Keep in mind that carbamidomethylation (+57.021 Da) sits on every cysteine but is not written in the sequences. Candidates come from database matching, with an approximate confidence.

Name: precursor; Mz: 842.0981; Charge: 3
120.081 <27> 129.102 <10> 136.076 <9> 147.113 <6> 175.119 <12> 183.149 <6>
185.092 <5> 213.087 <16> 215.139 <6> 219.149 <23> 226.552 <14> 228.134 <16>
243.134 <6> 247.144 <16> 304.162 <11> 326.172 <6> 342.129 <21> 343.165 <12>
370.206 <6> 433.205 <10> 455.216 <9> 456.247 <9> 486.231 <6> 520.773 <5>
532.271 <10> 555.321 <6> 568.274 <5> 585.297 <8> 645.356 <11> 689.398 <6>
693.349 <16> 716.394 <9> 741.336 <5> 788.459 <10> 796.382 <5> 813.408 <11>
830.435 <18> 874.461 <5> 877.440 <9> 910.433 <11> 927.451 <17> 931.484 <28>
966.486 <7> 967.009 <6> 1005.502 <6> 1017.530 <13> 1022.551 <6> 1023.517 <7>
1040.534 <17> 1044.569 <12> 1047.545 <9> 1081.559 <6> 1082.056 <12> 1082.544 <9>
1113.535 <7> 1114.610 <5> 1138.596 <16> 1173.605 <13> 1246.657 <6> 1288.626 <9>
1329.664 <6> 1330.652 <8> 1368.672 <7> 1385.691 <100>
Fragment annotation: 175.119 [y1 +R], 304.162 [y2 +E], 433.205 [y3 +E], 532.271 [y4 +V], 645.356 [y5 +L], 716.394 [y6 +A], 830.435 [y7 +N], 931.484 [y8 +T], 1044.569 [y9 +L], 1173.605 [y10 +E], 1288.626 [y11 +D], 1385.691 [y12 +P], 693.349 [y12 2+], 228.134 [b2 +VQ], 343.165 [b3 +D], 456.247 [b4 +I], 813.408 [b8], 927.451 [b9 +N], 1040.534 [b10 +L], 1368.672 [y12-NH3], 796.382 [b8-NH3], 910.433 [b9-NH3], 1023.517 [b10-NH3], 185.092 [PD-CO internal], 213.087 [PD internal], 215.139 [LT internal], 243.134 [EL internal], 342.129 [PDE internal], 455.216 [PDEL internal]
Putative peptide: VQDIVNSGNLVPDELTNALVEER
Match probability: 99%
Mods: none
Theoretical neutral mass: 2523.2817 Da
Error: -3.6 ppm
Measured neutral mass: 2523.272 Da

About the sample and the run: The material is from Fervidobacterium pennivorans DSM 9078. Cleaved with trypsin. The instrument used was Orbitrap Exploris 480.